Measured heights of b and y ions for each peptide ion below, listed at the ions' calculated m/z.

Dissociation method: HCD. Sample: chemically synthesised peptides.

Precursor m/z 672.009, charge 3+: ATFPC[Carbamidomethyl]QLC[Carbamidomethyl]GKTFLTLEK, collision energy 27
{147.113, 8} "y1"
{173.092, 10} "b2"
{276.155, 3} "y2"
{389.239, 2} "y3"
{417.213, 1} "b4"
{490.287, 3} "y4"
{490.295, 3} "y8(2+)"
{598.821, 3} "y10(2+)"
{603.371, 2} "y5"
{655.363, 2} "y11(2+)"
{719.392, 3} "y12(2+)"
{799.407, 13} "y13(2+)"
{847.934, 100} "y14(2+)"
{851.487, 4} "y7"
{921.468, 26} "y15(2+)"
{971.992, 1} "y16(2+)"
{1036.604, 2} "y9"
{1196.634, 3} "y10"
{1309.718, 1} "y11"

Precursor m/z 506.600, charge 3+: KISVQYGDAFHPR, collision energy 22
{175.119, 5} "y1"
{205.119, 13} "y3(2+)"
{242.186, 10} "b2"
{272.172, 42} "y2"
{278.653, 12} "y4(2+)"
{278.676, 3} "b5(2+)"
{314.172, 32} "y5(2+)"
{329.218, 3} "b3"
{360.208, 3} "b6(2+)"
{371.685, 9} "y6(2+)"
{388.719, 4} "b7(2+)"
{400.196, 11} "y7(2+)"
{409.231, 35} "y3"
{428.287, 8} "b4"
{446.232, 7} "b8(2+)"
{481.728, 17} "y8(2+)"
{545.757, 16} "y9(2+)"
{555.285, 2} "b10(2+)"
{556.299, 19} "y4"
{556.345, 16} "b5"
{595.291, 12} "y10(2+)"
{623.814, 27} "b11(2+)"
{627.336, 14} "y5"
{638.807, 100} "y11(2+)"
{672.341, 1} "b12(2+)"
{695.349, 66} "y12(2+)"
{719.409, 6} "b6"
{742.363, 13} "y6"
{776.430, 3} "b7"
{799.385, 20} "y7"
{891.457, 18} "b8"
{962.494, 20} "b9"
{1090.506, 3} "y9"
{1109.563, 6} "b10"

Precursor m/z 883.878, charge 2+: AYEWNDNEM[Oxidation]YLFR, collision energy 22
{175.119, 39} "y1"
{235.108, 56} "b2"
{322.187, 67} "y2"
{364.150, 64} "b3"
{435.271, 40} "y3"
{550.230, 31} "b4"
{598.335, 35} "y4"
{609.266, 6} "y9(2+)"
{664.273, 22} "b5"
{702.306, 100} "y10(2+)"
{745.370, 29} "y5"
{766.827, 74} "y11(2+)"
{779.299, 14} "b6"
{848.359, 16} "y12(2+)"
{874.413, 27} "y6"
{893.342, 6} "b7"
{988.456, 36} "y7"
{1022.385, 8} "b8"
{1103.483, 52} "y8"
{1169.420, 7} "b9"
{1217.526, 90} "y9"
{1332.484, 7} "b10"
{1403.605, 43} "y10"
{1445.568, 8} "b11"
{1532.647, 7} "y11"
{1592.636, 5} "b12"

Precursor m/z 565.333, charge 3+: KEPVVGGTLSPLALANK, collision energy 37
{131.081, 2} "y2(2+)"
{147.113, 12} "y1"
{258.145, 15} "b2"
{261.156, 36} "y2"
{277.171, 2} "b5(2+)"
{305.682, 7} "b6(2+)"
{332.193, 40} "y3"
{334.192, 2} "b7(2+)"
{355.198, 2} "b3"
{363.729, 51} "y7(2+)"
{384.716, 6} "b8(2+)"
{407.245, 7} "y8(2+)"
{445.277, 38} "y4"
{454.266, 28} "b4"
{484.774, 2} "b10(2+)"
{516.314, 74} "y5"
{553.334, 34} "b5"
{610.356, 10} "b6"
{629.398, 43} "y6"
{667.377, 25} "b7"
{726.451, 100} "y7"
{768.425, 58} "b8"
{783.448, 2} "y16(2+)"
{813.483, 43} "y8"
{881.509, 13} "b9"
{926.567, 5} "y9"
{968.541, 6} "b10"
{1084.636, 2} "y11"
{1141.658, 2} "y12"

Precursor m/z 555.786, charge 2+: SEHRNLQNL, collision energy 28
{132.102, 3} "y1"
{217.082, 7} "b2"
{246.145, 26} "y2"
{312.646, 4} "b5(2+)"
{354.141, 8} "b3"
{369.188, 13} "b6(2+)"
{374.203, 8} "y3"
{433.217, 67} "b7(2+)"
{447.749, 46} "y7(2+)"
{490.239, 100} "b8(2+)"
{510.242, 6} "b4"
{512.270, 4} "y8(2+)"
{624.285, 8} "b5"
{737.369, 35} "b6"
{757.432, 15} "y6"
{865.427, 54} "b7"
{894.490, 15} "y7"
{979.470, 6} "b8"

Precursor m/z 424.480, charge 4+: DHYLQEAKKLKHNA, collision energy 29
{204.098, 12} "y2"
{253.093, 78} "b2"
{280.180, 1} "y7(3+)"
{291.672, 2} "y5(2+)"
{303.859, 18} "y8(3+)"
{329.153, 4} "b5(2+)"
{341.157, 15} "y3"
{355.719, 5} "y6(2+)"
{389.560, 2} "y10(3+)"
{416.156, 100} "b3"
{419.767, 17} "y7(2+)"
{427.254, 5} "y11(3+)"
{452.254, 4} "b11(3+)"
{455.285, 33} "y8(2+)"
{469.252, 6} "y4"
{481.609, 16} "y12(3+)"
{497.940, 14} "b12(3+)"
{519.806, 44} "y9(2+)"
{529.241, 41} "b4"
{535.955, 14} "b13(3+)"
{557.288, 2} "b9(2+)"
{582.336, 9} "y5"
{583.836, 22} "y10(2+)"
{640.378, 9} "y11(2+)"
{657.299, 11} "b5"
{677.878, 7} "b11(2+)"
{710.431, 9} "y6"
{786.342, 6} "b6"
{838.526, 2} "y7"

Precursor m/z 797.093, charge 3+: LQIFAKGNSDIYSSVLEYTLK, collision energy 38
{147.113, 17} "y1"
{242.150, 100} "b2"
{260.197, 20} "y2"
{355.234, 17} "b3"
{361.245, 24} "y3"
{502.302, 3} "b4"
{524.308, 30} "y4"
{537.783, 6} "b10(2+)"
{573.340, 4} "b5"
{653.350, 19} "y5"
{758.456, 4} "b7"
{766.435, 29} "y6"
{816.412, 3} "y14(2+)"
{865.503, 9} "y7"
{872.499, 4} "b8"
{952.535, 16} "y8"
{1039.567, 21} "y9"
{1074.558, 24} "b10"
{1074.565, 24} "y19(2+)"
{1187.642, 5} "b11"
{1202.630, 12} "y10"

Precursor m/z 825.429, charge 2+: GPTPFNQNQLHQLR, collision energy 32
{155.081, 26} "b2"
{175.119, 24} "y1"
{256.129, 18} "b3"
{288.203, 23} "y2"
{416.262, 34} "y3"
{454.757, 1} "y7(2+)"
{500.250, 3} "b5"
{553.320, 51} "y4"
{575.807, 15} "y9(2+)"
{614.293, 2} "b6"
{649.342, 10} "y10(2+)"
{666.405, 25} "y5"
{681.831, 1} "b12(2+)"
{697.868, 100} "y11(2+)"
{742.352, 1} "b7"
{748.392, 2} "y12(2+)"
{794.463, 16} "y6"
{796.918, 1} "y13(2+)"
{908.506, 33} "y7"
{1036.565, 25} "y8"
{1097.537, 1} "b10"
{1150.608, 34} "y9"
{1234.596, 4} "b11"
{1297.676, 13} "y10"
{1362.655, 2} "b12"
{1394.729, 33} "y11"
{1475.739, 2} "b13"
{1495.776, 9} "y12"